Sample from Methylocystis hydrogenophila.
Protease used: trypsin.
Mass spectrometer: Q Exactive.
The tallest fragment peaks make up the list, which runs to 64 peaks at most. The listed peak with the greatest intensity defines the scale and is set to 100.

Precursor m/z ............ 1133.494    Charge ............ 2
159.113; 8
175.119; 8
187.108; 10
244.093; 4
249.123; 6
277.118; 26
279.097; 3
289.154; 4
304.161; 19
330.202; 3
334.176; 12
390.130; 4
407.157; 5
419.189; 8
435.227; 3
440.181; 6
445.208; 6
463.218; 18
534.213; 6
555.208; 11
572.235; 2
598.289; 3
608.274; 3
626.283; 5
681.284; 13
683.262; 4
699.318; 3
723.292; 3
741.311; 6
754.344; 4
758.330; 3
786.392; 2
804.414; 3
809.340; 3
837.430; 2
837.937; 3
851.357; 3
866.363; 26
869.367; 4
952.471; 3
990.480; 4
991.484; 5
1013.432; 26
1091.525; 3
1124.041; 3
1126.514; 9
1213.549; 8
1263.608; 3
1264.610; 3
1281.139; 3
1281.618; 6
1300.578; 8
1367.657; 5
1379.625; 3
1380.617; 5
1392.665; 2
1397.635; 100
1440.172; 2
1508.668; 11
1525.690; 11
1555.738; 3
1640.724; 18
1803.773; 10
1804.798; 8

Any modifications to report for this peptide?
No.

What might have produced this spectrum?
  SVFEYDQPSSLFGQFDDER, firm

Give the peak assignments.
159.113,a2
175.119,y1
187.108,b2
244.093,internal-DQ
249.123,internal-FE-CO
277.118,internal-FE
279.097,internal-YD
304.161,y2
334.176,b3
407.157,internal-YDQ
419.189,y3
435.227,a4
440.181,internal-FEY
445.208,b4-H2O
463.218,b4
534.213,y4
555.208,internal-FEYD
598.289,a5
608.274,b5-H2O
626.283,b5
681.284,y5
699.318,y12++
723.292,b6-H2O
741.311,b6
754.344,y13-H2O++
809.340,y6
851.357,b7-H2O
866.363,y7
869.367,b7
1013.432,y8
1126.514,y9
1213.549,y10
1300.578,y11
1379.625,y12-H2O
1380.617,y12-NH3
1397.635,y12
1508.668,y13-NH3
1525.690,y13
1640.724,y14
1803.773,y15

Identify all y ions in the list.
y1, y2, y3, y4, y5, y6, y7, y8, y9, y10, y11, y12, y13, y14 and y15.

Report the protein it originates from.
DUF302 domain-containing protein (F7D13_08140, A0ABX6ELC6, Methylocystis rosea), residues 124 to 142.

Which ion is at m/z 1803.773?
The ion at m/z 1803.773 is y15, corresponding to the last 15 residues (YDQPSSLFGQFDDER), charge 1+.

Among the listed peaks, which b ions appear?
b2, b3, b4, b5, b6 and b7.